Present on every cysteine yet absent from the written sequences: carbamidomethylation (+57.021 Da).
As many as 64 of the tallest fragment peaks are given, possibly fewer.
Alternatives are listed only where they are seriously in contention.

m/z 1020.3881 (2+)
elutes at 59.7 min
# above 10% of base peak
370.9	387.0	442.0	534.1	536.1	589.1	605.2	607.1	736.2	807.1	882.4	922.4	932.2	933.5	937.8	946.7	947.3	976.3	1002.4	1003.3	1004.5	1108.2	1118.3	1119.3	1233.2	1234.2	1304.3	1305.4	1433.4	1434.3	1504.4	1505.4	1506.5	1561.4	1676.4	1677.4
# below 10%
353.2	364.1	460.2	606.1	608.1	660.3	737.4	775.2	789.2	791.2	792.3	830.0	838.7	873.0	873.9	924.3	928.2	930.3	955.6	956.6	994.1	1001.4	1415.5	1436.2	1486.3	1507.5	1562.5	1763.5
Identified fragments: y3+ = 364.1, b3+ = 387.0, b4+ = 534.1, y5+ = 536.1, y6-H2O+ = 589.1, b5+ = 605.2, b5+ isotope = 606.1, y6+ = 607.1, y6+ isotope = 608.1, y7+ = 736.2, y8-H2O+ = 789.2, y8+ = 807.1, b16++ = 838.7, b17++ = 882.4, b8+ = 932.2, b18-H2O++ = 937.8, b18++ = 946.7, b9+ = 1003.3, b9+ isotope = 1004.5, y11+ = 1108.2, b10+ = 1118.3, b10+ isotope = 1119.3, b11+ = 1233.2, b11+ isotope = 1234.2, b12+ = 1304.3, b12+ isotope = 1305.4, b13-H2O+ = 1415.5, b13+ = 1433.4, b13+ isotope = 1434.3, b14-H2O+ = 1486.3, b14+ = 1504.4, b14+ isotope = 1505.4, b15+ = 1561.4, b15+ isotope = 1562.5, b16+ = 1676.4, b16+ isotope = 1677.4, b17+ = 1763.5
Sequences that fit:
- RDDFAN(-17.03)ETADDAEAGDSEE - 0.70

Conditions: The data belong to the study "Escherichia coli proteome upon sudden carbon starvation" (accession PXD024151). Sample organism: Escherichia coli. Digestion enzyme: trypsin. Tandem mass spectra were obtained on LTQ Orbitrap Elite by means of CID fragmentation. Fragment m/z values are accurate only to about 0.5.